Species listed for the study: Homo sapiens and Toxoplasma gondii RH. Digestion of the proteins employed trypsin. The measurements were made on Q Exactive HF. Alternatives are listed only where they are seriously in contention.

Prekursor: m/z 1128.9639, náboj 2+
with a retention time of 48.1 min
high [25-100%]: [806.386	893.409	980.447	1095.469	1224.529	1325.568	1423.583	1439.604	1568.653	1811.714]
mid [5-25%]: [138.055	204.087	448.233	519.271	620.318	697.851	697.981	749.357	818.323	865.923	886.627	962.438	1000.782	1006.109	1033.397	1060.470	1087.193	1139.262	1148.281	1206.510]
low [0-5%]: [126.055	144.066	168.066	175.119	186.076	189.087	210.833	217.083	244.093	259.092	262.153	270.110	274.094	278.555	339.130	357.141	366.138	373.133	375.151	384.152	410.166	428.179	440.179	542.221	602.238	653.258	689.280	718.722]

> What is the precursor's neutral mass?
2255.913 Da; that is (m/z − 1.00728) times 2.

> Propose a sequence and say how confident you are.
SEASAGGEENTEDSSGETAC(cam)LR
P(correct): 99%

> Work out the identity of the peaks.
175.119 (y1), 189.087 (a2), 217.083 (b2), 244.093 (int(EN)), 259.092 (int(EE)), 270.110 (b3-H2O), 357.141 (b4-H2O), 373.133 (int(EEN)), 375.151 (b4), 428.179 (b5-H2O), 448.233 (y3), 519.271 (y4), 542.221 (b7-H2O), 620.318 (y5), 689.280 (b8), 749.357 (y6), 806.386 (y7), 818.323 (b9), 893.409 (y8), 962.438 (y9-H2O), 980.447 (y9), 1033.397 (b11), 1095.469 (y10), 1206.510 (y11-H2O), 1224.529 (y11), 1325.568 (y12), 1439.604 (y13), 1568.653 (y14), 1811.714 (y17)

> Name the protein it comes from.
mRNA (guanine-N(7))-methyltransferase (BN1205_020250, B9Q401, Toxoplasma gondii), residues 588 to 609.

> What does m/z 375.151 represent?
m/z 375.151 is b4: the first 4 residues (SEAS), charge 1+.

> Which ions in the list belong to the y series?
y1, y3, y4, y5, y6, y7, y8, y9, y10, y11, y12, y13, y14 and y17.